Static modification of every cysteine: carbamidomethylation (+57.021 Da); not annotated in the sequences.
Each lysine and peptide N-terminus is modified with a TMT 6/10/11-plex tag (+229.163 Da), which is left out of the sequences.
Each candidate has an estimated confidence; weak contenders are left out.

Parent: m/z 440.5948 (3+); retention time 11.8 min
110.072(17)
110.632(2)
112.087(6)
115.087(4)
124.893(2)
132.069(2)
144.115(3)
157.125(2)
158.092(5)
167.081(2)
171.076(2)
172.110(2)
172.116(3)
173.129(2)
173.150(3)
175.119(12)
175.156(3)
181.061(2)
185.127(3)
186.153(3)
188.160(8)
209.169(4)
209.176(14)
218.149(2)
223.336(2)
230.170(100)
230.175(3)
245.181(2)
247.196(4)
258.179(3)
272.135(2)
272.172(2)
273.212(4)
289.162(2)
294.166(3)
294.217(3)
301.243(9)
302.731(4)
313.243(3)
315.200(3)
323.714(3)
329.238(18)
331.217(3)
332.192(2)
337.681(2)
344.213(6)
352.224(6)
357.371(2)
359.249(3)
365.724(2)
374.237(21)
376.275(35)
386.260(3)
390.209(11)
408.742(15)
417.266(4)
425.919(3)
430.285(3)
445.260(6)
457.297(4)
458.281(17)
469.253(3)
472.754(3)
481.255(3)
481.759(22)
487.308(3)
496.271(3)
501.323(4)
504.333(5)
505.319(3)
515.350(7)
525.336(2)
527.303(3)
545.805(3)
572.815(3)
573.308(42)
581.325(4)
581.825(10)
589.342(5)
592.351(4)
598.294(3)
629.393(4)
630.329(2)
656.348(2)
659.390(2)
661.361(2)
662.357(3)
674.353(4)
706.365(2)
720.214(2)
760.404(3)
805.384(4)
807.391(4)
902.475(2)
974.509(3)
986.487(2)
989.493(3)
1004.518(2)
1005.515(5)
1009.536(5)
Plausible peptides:
1. VEDTNRK (prob. 98%)
Modifications: only the fixed ones | Elemental formula: C50[13C]8H100N14[15N]2O18 | Theoretical neutral mass: 1318.7611 Da | Matched intensity: 47% | Bonds covered: 5 of 6 | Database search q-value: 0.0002 | Measured neutral mass: 1318.763 Da
Assigned peaks:
m/z 112.087: imm. R-NH3
m/z 230.170: intact tag
m/z 258.179: y2-NH3^2
m/z 301.243: a1
m/z 315.200: y3-NH3^2
m/z 323.714: y3^2
m/z 329.238: b1
m/z 359.249: y1-NH3
m/z 365.724: y4-NH3^2
m/z 374.237: y4^2
m/z 376.275: y1
m/z 430.285: a2
m/z 458.281: b2
m/z 472.754: b6^2
m/z 496.271: y6^2
m/z 515.350: y2-NH3
m/z 573.308: b3
m/z 629.393: y3-NH3
m/z 656.348: b4-H2O
m/z 674.353: b4
m/z 974.509: y6-NH3

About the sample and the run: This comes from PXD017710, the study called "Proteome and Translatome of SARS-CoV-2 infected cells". The sample was obtained from Homo sapiens. Sample conditions: run type: fraction series; material: cells; fraction: 3. The digest was prepared with trypsin. The fragmentation method was HCD, and the measurements were made on Q Exactive HF.